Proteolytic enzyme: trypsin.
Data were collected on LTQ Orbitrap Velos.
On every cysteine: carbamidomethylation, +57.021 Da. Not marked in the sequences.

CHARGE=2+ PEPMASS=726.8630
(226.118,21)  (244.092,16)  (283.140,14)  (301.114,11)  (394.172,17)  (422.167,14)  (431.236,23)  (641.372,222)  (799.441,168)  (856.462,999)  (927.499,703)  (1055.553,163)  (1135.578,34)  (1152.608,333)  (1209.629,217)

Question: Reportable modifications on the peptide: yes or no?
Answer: No, none to report.

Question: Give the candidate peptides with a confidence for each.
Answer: NEGPQAGASPLGQAR
Estimated confidence: 99%

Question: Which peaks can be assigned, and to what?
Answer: int(PQ) = 226.12 | b2 = 244.09 | int(GPQ) = 283.14 | b3 = 301.11 | y4 = 431.24 | y6 = 641.37 | y8 = 799.44 | y9 = 856.46 | y10 = 927.50 | y11 = 1055.55 | y12-NH3 = 1135.58 | y12 = 1152.61 | y13 = 1209.63

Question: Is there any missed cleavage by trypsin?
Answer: No missed cleavages.

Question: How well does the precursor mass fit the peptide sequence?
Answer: Calc. m/z 726.8631, error -0.2 ppm.